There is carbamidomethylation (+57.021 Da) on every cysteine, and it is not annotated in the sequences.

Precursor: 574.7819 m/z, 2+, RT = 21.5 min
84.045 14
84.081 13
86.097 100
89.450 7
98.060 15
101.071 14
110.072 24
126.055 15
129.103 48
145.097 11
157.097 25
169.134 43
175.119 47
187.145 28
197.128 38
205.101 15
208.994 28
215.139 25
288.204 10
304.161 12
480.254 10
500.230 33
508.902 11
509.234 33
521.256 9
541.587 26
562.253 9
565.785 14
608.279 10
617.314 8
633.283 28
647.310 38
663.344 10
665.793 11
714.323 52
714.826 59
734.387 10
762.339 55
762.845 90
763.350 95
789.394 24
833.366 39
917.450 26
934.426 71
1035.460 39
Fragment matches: 84.045 = immonium Q-NH3, 86.097 = immonium L/I, 101.071 = immonium Q, 175.119 = y1, 187.145 = a2, 197.128 = b2-H2O, 215.139 = b2, 509.234 = y10-H2O++, 565.785 = precursor-H2O++, 647.310 = y6, 762.339 = y7, 833.366 = y8, 934.426 = y9, 1035.460 = y10
Peptide: ITTADATQGDR
Confidence in the match: 0.99
Other possibilities: nothing close
Modifications: none; Molecular formula: C45H77N15O20; Error: +2.0 ppm; Explained intensity: 41%; Bond coverage: 6 of 10; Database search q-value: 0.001; Measured neutral mass: 1147.549 Da

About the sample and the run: Origin (species): Burkholderia sp. H5.7(2011). The protease used was trypsin. The spectra were recorded on Q Exactive.